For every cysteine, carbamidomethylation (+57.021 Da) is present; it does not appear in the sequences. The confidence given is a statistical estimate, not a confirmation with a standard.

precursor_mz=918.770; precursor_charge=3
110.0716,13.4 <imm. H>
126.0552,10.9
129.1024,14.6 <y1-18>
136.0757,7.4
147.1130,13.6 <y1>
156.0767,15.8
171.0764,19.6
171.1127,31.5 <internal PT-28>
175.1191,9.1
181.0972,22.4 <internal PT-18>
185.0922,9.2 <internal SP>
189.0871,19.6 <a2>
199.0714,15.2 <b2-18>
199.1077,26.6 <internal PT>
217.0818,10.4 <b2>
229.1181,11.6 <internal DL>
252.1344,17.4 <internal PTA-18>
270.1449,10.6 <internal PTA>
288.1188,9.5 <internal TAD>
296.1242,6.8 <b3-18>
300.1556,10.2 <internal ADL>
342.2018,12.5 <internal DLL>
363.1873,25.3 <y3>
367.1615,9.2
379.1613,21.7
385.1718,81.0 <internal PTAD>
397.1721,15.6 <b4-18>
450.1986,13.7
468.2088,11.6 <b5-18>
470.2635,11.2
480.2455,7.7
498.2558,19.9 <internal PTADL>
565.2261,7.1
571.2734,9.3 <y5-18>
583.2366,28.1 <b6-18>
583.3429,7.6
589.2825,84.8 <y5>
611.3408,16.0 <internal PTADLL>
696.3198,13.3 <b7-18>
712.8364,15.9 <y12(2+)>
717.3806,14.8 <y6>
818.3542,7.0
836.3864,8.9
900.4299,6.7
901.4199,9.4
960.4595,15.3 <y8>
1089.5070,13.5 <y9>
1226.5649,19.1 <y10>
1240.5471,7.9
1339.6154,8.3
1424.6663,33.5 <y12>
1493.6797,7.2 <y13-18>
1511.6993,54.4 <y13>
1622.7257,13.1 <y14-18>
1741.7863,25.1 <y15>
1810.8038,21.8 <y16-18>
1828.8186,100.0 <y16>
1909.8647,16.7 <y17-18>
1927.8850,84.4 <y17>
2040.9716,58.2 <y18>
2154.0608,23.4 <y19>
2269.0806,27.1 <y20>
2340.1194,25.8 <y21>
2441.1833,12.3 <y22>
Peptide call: ESPTADLLVSTESPTHENEKPESEK (0.99)
Chemical formula: C115H184N30O48

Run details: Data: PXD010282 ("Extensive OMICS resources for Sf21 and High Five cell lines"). The study's record names Spodoptera frugiperda and Trichoplusia ni. Conditions of this sample: strain: Sf21; material: cells; extract: tryptic peptides, high pH reversed-phase prefractionated; method: MaxQuant Andromeda peak list, HCD FTMS. Digestion of the proteins employed trypsin. The software merged each recognised isotope cluster into one peak at charge 1.